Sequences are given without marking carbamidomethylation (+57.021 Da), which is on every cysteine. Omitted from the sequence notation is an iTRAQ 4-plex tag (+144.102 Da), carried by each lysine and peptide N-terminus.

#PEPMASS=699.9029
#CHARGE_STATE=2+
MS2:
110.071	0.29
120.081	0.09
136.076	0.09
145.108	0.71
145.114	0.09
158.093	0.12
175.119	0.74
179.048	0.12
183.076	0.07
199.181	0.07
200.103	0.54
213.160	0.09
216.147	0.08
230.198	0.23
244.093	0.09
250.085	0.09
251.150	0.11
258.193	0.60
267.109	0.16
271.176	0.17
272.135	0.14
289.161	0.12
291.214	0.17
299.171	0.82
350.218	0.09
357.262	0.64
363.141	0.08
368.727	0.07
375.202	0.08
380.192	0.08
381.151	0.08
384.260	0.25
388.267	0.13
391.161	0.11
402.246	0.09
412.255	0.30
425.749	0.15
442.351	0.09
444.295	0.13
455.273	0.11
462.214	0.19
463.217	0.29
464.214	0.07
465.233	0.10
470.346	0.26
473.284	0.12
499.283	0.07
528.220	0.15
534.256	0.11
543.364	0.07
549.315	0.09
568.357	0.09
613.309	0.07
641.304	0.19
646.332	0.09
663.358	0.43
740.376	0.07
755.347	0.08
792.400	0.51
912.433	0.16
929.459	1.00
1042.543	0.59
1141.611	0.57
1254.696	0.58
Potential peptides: {"IVIHENFINR": 0.99}
Modifications: only the fixed ones | Molecular formula: C61[13C]3H103N18[15N]O16 | Calculated mass: 1397.7901 Da | Explained intensity: 64% | Cleavages seen: 9 of 9 | Source protein: Serine protease 46 (Prss46, Q5M8S2) | Order not fixed by the main ion series: none
Peak annotations: {"110.071": "imm H", "120.081": "imm F", "145.108": "intact tag", "158.093": "y1-NH3", "175.119": "y1", "213.160": "internal VI", "230.198": "a1", "244.093": "internal EN", "251.150": "internal IH", "258.193": "b1", "267.109": "internal HE", "272.135": "y2-NH3", "289.161": "y2", "350.218": "internal VIH", "357.262": "b2", "363.141": "internal HEN-H2O", "368.727": "b5^2", "375.202": "internal NFI", "380.192": "internal IHE", "381.151": "internal HEN", "391.161": "internal ENF", "402.246": "y3", "425.749": "b6^2", "442.351": "a3", "465.233": "y7^2", "470.346": "b3", "499.283": "b7^2", "528.220": "internal HENF", "549.315": "y4", "646.332": "y5-NH3", "663.358": "y5", "792.400": "y6", "912.433": "y7-NH3", "929.459": "y7", "1042.543": "y8", "1141.611": "y9"}

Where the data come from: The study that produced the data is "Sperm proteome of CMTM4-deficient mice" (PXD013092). The material is from Mus musculus. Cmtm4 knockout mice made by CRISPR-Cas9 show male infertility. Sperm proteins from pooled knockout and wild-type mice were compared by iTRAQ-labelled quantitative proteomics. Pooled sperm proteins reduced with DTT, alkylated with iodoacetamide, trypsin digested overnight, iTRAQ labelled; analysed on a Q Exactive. Recorded for this sample: material: sperm; itraq mix: Cmtm4 knockout and wild type. The protein sample was treated with trypsin for digestion. Instrument: Q Exactive.